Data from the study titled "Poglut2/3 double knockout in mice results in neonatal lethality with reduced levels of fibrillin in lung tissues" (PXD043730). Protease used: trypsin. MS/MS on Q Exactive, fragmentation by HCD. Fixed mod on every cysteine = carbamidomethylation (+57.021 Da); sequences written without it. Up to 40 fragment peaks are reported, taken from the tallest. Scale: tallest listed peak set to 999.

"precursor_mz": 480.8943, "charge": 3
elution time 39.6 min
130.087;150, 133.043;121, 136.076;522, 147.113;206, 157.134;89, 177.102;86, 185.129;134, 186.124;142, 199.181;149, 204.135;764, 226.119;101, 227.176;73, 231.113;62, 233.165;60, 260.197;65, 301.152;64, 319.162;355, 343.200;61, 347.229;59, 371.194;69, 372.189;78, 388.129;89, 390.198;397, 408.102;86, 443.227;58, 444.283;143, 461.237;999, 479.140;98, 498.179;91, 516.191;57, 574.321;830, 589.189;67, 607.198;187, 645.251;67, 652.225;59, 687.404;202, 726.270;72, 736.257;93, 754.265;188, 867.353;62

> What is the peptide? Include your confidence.
CSCAAGFLLAADGK - confident

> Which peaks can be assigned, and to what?
y5 461.237; y6 574.321; y2 204.135; y4 390.198; y3 319.162; y1 147.113; y7 687.404; b7 754.265; b6 607.198; y1-NH3 130.087; LL-CO internal 199.181; y2-H2O 186.124; LA internal 185.129; a1 133.043; b4 479.140; b7-H2O 736.257; LA-CO internal 157.134; b3 408.102; y4-H2O 372.189; LL internal 227.176; a7 726.270; LAAD internal 371.194; b6-H2O 589.189; y3-H2O 301.152; b8 867.353; y5-H2O 443.227

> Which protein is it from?
Fibulin-2 (Fbln2, P37889), residues 963 to 976.

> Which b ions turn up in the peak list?
b3, b4, b6, b7 and b8.

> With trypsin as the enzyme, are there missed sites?
No.

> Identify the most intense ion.
Peak m/z 461.237 -> y5: the last 5 residues (AADGK), charge 1+.